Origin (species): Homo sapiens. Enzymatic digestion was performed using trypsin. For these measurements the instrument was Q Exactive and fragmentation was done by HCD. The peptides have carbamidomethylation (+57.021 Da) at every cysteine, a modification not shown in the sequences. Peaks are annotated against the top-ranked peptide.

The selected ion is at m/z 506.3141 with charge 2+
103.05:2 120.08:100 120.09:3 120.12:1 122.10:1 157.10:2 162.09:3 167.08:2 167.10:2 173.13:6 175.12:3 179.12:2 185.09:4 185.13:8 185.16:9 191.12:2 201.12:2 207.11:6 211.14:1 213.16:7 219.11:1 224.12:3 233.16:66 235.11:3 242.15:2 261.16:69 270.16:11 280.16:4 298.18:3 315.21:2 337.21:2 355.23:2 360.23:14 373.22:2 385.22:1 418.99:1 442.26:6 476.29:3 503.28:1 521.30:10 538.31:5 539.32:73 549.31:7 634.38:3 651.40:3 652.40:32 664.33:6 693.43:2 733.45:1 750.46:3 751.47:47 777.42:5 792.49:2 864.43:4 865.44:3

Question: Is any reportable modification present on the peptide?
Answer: Yes, this peptide has a heavy SILAC label on R9.

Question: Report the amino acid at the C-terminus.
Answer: That is arginine (R).

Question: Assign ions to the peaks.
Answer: y1 185.13, y2 242.15, y3 355.23, y4 442.26, y5 539.32, y5²⁺ 270.16, y6 652.40, y7 751.47, b2 261.16, b3 360.23, y6-H2O 634.38, y7-H2O 733.45, a2 233.16, internal PS-CO 157.10, internal PS-H2O 167.08, internal SL-CO 173.13, internal PS 185.09, internal LV-CO 185.16, internal SL 201.12, internal LP 211.14, internal LV 213.16, internal LPS-H2O 280.16, internal LPS 298.18, F immonium 120.08

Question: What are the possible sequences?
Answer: FLVLPSLGR(+10)
How sure: secure

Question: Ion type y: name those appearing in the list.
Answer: y1, y2, y3, y4, y5, y6 and y7.

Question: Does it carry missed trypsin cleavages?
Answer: There are none.

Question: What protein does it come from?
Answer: Serine/threonine-protein kinase VRK3 (VRK3, Q8IV63), residues 256 to 264.

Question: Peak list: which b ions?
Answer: b2 and b3.